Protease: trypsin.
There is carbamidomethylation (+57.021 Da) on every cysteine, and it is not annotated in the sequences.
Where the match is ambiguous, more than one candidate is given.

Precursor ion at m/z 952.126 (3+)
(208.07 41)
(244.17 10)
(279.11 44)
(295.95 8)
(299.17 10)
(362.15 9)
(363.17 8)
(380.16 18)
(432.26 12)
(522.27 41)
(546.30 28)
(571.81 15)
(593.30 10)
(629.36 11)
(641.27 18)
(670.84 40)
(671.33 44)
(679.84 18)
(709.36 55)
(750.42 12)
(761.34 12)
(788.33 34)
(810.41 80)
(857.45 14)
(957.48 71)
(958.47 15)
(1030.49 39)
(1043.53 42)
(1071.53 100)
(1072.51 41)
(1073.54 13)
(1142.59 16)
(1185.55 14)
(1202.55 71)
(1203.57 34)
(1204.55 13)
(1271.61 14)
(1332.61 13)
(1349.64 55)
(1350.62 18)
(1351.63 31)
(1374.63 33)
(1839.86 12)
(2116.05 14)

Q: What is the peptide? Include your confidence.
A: VAIAHHLDDAVESFFMNFTYNGSLR, confident

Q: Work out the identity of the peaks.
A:
m/z 1071.53: y9
m/z 810.41: y7
m/z 1202.55: y10
m/z 957.48: y8
m/z 709.36: y6
m/z 1349.64: y11
m/z 1043.53: b10
m/z 522.27: b10²⁺
m/z 670.84: b13-H2O²⁺
m/z 1203.57: b21-NH3²⁺
m/z 546.30: y5
m/z 679.84: b13²⁺
m/z 1142.59: b11
m/z 571.81: b11²⁺
m/z 1185.55: y10-NH3
m/z 857.45: b8
m/z 1332.61: y11-NH3
m/z 432.26: y4
m/z 629.36: b6
m/z 363.17: NFT internal

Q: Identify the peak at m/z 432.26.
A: Peak at m/z 432.26, assigned y4: the last 4 residues (GSLR), charge 1+.

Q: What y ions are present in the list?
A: y4, y5, y6, y7, y8, y9, y10 and y11.

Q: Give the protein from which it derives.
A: tRNA 2-thiocytidine(32) synthetase TtcA (B0X69_00150, A0A4Y4XCN1, Helicobacter pylori), residues 131 to 155; the same sequence is also encoded elsewhere (other genes: 26).

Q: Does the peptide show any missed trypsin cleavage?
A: Zero.